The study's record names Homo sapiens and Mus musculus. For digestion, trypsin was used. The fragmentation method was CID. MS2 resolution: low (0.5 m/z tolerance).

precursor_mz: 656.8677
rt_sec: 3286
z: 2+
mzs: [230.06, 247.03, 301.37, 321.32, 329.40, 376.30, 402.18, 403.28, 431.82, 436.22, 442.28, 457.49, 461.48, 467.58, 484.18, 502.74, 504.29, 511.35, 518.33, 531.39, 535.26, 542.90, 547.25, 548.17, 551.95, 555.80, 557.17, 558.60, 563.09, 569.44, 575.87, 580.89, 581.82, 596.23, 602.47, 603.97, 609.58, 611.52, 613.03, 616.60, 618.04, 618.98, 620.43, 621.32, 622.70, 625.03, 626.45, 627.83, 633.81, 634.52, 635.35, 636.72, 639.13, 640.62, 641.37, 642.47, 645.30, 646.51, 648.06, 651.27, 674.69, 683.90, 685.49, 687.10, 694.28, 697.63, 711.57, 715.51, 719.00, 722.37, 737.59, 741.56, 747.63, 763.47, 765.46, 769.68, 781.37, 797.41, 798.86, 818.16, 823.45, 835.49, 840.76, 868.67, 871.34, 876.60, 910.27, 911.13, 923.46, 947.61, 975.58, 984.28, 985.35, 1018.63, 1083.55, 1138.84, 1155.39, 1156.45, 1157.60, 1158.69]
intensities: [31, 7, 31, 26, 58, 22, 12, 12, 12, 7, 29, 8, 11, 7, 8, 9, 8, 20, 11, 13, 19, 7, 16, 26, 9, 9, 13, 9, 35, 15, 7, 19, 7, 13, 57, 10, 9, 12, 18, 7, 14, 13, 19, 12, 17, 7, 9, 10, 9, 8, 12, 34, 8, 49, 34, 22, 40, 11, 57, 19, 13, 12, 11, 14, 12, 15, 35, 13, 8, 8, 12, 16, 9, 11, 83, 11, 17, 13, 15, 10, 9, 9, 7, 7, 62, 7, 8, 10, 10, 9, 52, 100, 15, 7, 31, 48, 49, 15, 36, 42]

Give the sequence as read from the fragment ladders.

Precursor neutral mass is 1311.721 Da (m/z 656.8677, charge state 2+).

The y ladder begins at 19.018 (water plus a proton) and is read from the C-terminus:
y? 548.17: +529.15 = a gap, not read here
y? 711.57: +163.40 = Y
y? 871.34: +159.77 = C(+57.02)
y? 984.28: +112.94 = L/I
Delta (MH+ - last y): 328.45 = V with the terminal +229.16

From a start of one proton (1.007), the b ions read from the N-terminal end:
b1 329.40: +328.39 = V with the terminal +229.16
b2 442.28: +112.88 = L/I
b3 602.47: +160.19 = C(+57.02)
b4 765.46: +162.99 = Y
b6 975.58: +210.12 = maybe L/I + P; order not shown
b7 1138.84: +163.26 = Y
How far from the last b ion to MH+ minus water? 155.88 = R

Partial sequence: (+229.16)-VLC(+57.02)Y[210.12 Da]YR. L stands for leucine or isoleucine, which have the same mass.

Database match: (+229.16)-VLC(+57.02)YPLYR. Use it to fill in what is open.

210.12: PL, 210.137 by calculation
Calculated mass 1311.721 Da; observed 1311.721 Da.

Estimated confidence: 98%
Peak labels: 301.37 [a1]; 329.40 [b1]; 436.22 [y6^2+]; 442.28 [b2]; 548.17 [y4]; 602.47 [b3]; 648.06 [precursor-18^2+]; 711.57 [y5]; 765.46 [b4]; 871.34 [y6]; 975.58 [b6]; 984.28 [y7]; 985.35 [y7 isotope]; 1138.84 [b7]